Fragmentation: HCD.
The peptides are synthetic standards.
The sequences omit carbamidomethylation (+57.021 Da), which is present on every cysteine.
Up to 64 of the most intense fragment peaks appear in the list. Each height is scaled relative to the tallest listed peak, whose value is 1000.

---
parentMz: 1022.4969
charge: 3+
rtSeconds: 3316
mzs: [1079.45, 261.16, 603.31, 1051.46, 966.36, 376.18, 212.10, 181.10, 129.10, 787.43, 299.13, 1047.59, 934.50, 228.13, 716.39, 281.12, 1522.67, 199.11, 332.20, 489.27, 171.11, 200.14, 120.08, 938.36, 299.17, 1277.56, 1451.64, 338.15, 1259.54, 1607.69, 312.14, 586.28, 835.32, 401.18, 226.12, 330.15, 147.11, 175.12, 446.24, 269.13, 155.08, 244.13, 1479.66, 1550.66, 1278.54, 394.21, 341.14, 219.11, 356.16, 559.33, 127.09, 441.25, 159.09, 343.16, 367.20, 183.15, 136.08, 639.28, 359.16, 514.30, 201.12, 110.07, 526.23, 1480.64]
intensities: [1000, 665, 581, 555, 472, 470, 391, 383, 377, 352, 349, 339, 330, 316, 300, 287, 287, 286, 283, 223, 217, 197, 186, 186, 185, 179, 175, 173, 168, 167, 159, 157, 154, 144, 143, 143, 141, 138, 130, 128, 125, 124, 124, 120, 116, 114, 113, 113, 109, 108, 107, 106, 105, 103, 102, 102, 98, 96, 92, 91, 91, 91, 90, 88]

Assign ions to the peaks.
120.08 [F immonium] | 127.09 [internal GP-CO] | 129.10 [y1-H2O] | 147.11 [y1] | 155.08 [internal GP] | 171.11 [internal PT-CO] | 181.10 [internal PT-H2O] | 199.11 [internal PT] | 200.14 [internal IN-CO] | 201.12 [internal SI] | 212.10 [internal PN] | 219.11 [internal FA] | 226.12 [internal AGP] | 228.13 [internal IN] | 244.13 [y2-NH3] | 261.16 [y2] | 269.13 [internal GPN] | 281.12 [internal PNS-H2O] | 299.13 [internal PNS] | 299.17 [internal AIN] | 312.14 [internal PTM-H2O] | 330.15 [internal PTM] | 332.20 [internal LFA] | 343.16 [internal NID] | 356.16 [internal GPNS] | 359.16 [y3-NH3] | 376.18 [y3] | 446.24 [internal FAIN] | 489.27 [y4] | 586.28 [y5-NH3] | 603.31 [y5] | 639.28 [b11++] | 716.39 [y6] | 787.43 [y7] | 835.32 [b7] | 934.50 [y8] | 966.36 [b8] | 1047.59 [y9] | 1051.46 [a9] | 1079.45 [b9] | 1259.54 [b11-H2O] | 1277.56 [b11] | 1522.67 [a14] | 1550.66 [b14] | 1607.69 [b15]

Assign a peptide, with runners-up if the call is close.
MDEERSSMLPTMAAGPNSILFAINIDNK (confidence 99%)

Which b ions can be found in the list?
b7, b8, b9, b11, b14 and b15.

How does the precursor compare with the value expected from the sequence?
The calculated m/z comes out at 1022.4962, for an error of +0.7 ppm.

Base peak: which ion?
The ion at m/z 1079.45 is b9, corresponding to the first 9 residues (MDEERSSML), charge 1+.